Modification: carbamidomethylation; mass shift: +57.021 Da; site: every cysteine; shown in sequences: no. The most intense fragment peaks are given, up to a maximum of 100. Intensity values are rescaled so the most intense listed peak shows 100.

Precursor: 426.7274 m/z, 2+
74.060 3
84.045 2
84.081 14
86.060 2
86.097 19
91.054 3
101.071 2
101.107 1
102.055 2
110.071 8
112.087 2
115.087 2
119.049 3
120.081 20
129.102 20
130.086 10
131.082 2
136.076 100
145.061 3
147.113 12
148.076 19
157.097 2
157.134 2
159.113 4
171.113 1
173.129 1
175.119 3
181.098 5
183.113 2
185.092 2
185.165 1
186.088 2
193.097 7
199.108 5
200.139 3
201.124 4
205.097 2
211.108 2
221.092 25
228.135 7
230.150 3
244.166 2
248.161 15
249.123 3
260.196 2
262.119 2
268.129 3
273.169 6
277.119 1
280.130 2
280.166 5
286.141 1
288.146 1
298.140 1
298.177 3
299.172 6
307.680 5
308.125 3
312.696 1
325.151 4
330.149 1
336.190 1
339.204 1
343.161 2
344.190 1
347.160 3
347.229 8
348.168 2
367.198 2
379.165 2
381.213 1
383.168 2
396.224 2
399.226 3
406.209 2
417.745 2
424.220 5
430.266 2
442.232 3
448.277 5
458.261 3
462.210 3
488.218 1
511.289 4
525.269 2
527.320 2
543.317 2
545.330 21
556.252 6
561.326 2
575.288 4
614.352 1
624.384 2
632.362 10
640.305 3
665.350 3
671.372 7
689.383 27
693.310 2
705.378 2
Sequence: YGILSN[Deamidated]GK - 99%
Modified residues: deamidation on N6
Precursor mass error: +1.6 ppm
Cleavages seen: 3 of 7
Measured neutral mass: 851.440 Da
Ion assignments: 147.113 = y1 +K, 632.362 = y6, 689.383 = y7 +G, 221.092 = b2 +YG, 129.102 = y1-H2O, 130.086 = y1-NH3, 614.352 = y6-H2O, 307.680 = y6-H2O++, 671.372 = y7-H2O, 336.190 = y7-H2O++, 193.097 = a2, 171.113 = int GI, 173.129 = int LS-CO, 183.113 = int LS-H2O, 201.124 = int LS, 84.081 = imm(K-NH3), 86.097 = imm(L/I), 101.107 = imm(K), 136.076 = imm(Y)

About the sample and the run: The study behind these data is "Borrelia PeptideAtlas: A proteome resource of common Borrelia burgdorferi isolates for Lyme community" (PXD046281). The origin of the sample is Borreliella burgdorferi. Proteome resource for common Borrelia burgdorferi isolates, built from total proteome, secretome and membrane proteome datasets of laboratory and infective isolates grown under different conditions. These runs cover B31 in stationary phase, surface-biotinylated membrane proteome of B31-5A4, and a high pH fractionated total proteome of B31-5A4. Conditions of this sample: run type: fraction series; strain: B31-5A4; extract: total proteome, high pH reversed-phase fractionation; fraction: fraction 1.